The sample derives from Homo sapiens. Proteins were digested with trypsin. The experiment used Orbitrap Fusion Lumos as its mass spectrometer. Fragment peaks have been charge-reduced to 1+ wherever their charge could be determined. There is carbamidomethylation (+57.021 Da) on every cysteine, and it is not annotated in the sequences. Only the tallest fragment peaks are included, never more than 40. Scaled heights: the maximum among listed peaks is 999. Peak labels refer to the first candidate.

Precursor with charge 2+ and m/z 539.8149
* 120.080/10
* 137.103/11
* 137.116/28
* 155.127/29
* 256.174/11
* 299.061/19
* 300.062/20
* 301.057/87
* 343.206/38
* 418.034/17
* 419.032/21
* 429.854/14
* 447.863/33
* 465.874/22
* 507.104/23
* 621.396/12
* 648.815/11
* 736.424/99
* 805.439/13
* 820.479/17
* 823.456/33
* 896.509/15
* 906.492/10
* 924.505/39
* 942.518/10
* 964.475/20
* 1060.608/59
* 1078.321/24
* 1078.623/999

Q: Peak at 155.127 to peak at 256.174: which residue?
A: The gap amounts to 101.047; the matching residue is threonine (T) at residue mass 101.048.

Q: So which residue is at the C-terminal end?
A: Lysine, symbol K.

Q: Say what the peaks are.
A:
137.116  y(1)-H2O+
155.127  y(1)+
256.174  y(2)+
343.206  y(3)+
621.396  b(5)+
736.424  b(6)+
805.439  b(7)-H2O+
823.456  b(7)+
896.509  a(8)+
906.492  b(8)-H2O+
924.505  b(8)+
1078.623  precursor+

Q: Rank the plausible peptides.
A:
1. R[Label:13C(6)15N(4)]LEVLDSTK[Label:13C(6)15N(2)] (confidence 0.99)

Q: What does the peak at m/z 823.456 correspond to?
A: m/z 823.456 is labelled b(7)+, which refers to the first 7 residues (RLEVLDS), charge 1+.

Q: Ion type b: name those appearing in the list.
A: b5, b6, b7 and b8.

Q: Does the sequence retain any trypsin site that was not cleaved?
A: Missed cleavages: none.

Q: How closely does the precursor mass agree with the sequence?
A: Expected m/z 539.8147; deviation +0.3 ppm.